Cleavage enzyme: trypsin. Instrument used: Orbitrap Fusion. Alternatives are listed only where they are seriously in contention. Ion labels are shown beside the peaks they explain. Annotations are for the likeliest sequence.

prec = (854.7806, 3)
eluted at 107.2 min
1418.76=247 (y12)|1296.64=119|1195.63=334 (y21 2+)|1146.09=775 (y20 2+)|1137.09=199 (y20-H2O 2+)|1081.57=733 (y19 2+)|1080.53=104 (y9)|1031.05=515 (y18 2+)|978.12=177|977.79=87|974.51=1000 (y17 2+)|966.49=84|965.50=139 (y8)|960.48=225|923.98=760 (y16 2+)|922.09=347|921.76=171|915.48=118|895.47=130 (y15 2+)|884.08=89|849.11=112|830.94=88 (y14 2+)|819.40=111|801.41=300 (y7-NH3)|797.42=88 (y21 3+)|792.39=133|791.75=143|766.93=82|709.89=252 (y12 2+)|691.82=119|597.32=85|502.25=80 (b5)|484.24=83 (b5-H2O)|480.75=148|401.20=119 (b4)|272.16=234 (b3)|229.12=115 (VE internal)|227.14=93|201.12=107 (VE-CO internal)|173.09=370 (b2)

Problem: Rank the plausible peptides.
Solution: TAVETLTGEELPKLDFEEVRGTK
ID confidence: 0.99